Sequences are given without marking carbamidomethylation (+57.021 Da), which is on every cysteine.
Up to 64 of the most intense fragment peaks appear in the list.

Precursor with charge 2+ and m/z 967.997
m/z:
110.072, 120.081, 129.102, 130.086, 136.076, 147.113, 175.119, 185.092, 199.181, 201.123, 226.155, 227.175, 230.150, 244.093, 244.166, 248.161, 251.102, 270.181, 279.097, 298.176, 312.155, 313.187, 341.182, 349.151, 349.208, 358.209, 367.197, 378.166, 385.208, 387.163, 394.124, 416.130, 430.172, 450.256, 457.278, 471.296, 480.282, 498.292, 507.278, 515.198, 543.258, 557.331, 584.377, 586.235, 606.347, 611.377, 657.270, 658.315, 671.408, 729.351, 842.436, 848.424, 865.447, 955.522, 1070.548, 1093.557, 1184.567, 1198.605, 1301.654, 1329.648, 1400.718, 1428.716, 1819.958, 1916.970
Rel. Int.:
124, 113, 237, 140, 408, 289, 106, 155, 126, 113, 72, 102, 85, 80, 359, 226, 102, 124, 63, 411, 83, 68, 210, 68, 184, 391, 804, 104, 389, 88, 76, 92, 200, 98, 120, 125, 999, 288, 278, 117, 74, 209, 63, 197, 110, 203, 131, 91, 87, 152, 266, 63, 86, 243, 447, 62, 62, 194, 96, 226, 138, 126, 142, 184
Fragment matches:
129.10 y(1)-H2O
130.09 y(1)-NH3
147.11 y(1)
230.15 y(2)-H2O
248.16 y(2)
349.21 y(3)
387.16 b(3)
450.26 y(4)
507.28 y(5)
606.35 y(6)
658.32 b(6)
729.35 b(7)
842.44 b(8)
848.42 y(8)-NH3
865.45 y(8)
955.52 b(9)
1070.55 b(10)
1093.56 y(10)
1198.61 b(11)
1301.65 a(12)
1329.65 b(12)
1400.72 a(13)
1428.72 b(13)
1819.96 y(17)
Candidate: DRDGTIALLDQMVGTTTK [0.99]
Chemical formula: C80H139N23O30S
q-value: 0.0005
Protein's organism: Spodoptera frugiperda
Precursor neutral mass: 1933.979 Da
Residues whose order the peaks leave open: R2-D3, G4-I6

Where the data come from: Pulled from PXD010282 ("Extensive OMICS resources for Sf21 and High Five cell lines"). Organisms in this study: Spodoptera frugiperda and Trichoplusia ni. The sample: strain: Sf21; material: cells; extract: tryptic peptides, high pH reversed-phase prefractionated; method: MaxQuant Andromeda peak list, HCD FTMS. Peptides were produced with trypsin as the protease. Where isotope peaks gave a fragment's charge, it was converted to its singly charged m/z.